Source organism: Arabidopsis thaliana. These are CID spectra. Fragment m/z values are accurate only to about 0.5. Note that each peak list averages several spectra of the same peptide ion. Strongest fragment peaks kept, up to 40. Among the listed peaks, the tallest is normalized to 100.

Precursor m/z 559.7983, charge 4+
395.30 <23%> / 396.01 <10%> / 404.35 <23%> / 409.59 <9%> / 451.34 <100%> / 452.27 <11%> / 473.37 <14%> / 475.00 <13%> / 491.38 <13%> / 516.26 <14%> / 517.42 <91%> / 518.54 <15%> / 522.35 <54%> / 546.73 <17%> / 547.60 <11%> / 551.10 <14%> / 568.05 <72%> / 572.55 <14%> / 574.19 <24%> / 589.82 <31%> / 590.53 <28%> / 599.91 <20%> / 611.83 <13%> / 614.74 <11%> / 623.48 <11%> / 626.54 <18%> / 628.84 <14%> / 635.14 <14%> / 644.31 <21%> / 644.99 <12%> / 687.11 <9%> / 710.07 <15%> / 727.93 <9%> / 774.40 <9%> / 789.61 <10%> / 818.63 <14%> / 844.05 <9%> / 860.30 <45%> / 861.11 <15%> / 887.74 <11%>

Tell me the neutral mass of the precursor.
Neutral mass = 4 × (m/z − 1.00728) = 2235.164 Da.

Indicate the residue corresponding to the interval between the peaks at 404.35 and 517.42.
gap=113.07; residue=leucine or isoleucine (L/I); residue mass=113.08

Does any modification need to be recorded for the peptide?
Affirmative: an iTRAQ 8-plex tag on the N-terminus, carbamidomethylation on C7 and an iTRAQ 8-plex tag on K15.

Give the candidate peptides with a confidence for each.
(itraq8)-VIPGFMC(cam)QGGDFTAK(itraq8) (confidence 0.99)

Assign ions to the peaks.
451.34 is y1; 522.35 is y2; 623.48 is y3; 644.31 is y9^2; 710.07 is y10^2; 860.30 is y13^2; 404.35 is b1; 517.42 is b2; 818.63 is b5; 452.27 is y1 iso1; 518.54 is b2 iso1